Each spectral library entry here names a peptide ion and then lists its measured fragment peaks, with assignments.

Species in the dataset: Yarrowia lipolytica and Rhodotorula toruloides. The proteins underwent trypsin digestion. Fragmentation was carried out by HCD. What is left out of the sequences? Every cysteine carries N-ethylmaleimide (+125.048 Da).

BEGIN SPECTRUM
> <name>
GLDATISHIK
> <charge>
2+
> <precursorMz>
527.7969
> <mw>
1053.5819
143.117: 100% <a2>
884.481: 73% <y8>
698.419: 44% <y6>
286.139: 35% <b3>
171.112: 29% <b2>
769.456: 29% <y7>
484.288: 27% <y4>
656.335: 26%
597.372: 25% <y5>
215.139: 11% <int(TI)>
866.472: 11% <y8-H2O>
518.783: 11%
840.420: 10%
442.745: 9% <y8^2>
738.378: 9%
397.255: 8% <y3>
338.182: 8% <int(ISH)>
147.112: 8% <y1>
260.197: 7% <y2>
625.293: 7%
628.341: 6%
510.269: 6%
110.071: 6% <imm H>
433.740: 6% <y8-H2O^2>
822.409: 5%
552.313: 5%
225.098: 5% <int(SH)>
159.076: 5% <int(DA-CO)>
357.176: 5% <b4>
812.425: 5%
458.225: 5% <b5>
499.291: 4% <y9^2>
329.182: 4% <a4>
399.224: 4%
130.086: 4% <y1-NH3>
440.215: 4% <b5-H2O>
439.230: 4% <int(TISH)>
623.353: 4%
607.281: 4%
908.482: 4% <b9>
229.118: 4% <int(LD)>
251.150: 3% <int(HI)>
751.442: 3% <y7-H2O>
302.170: 3% <int(TIS)>
349.713: 3% <y6^2>
451.265: 3% <int(ISHI)>
187.071: 3% <int(DA)>
129.102: 3% <y1-H2O>
385.231: 3% <y7^2>
454.254: 3%
288.118: 3% <int(DAT)>
312.155: 3%
340.707: 2% <y6-H2O^2>
795.401: 2% <b8>
398.253: 2%
214.154: 2%
212.102: 2%
270.108: 2% <int(DAT-H2O)>
320.172: 2% <int(ISH-H2O)>
553.302: 2% <b6-H2O>
492.262: 2%
753.387: 2%
280.166: 2%
777.388: 2% <b8-H2O>
END SPECTRUM
Confidence in the match: 0.99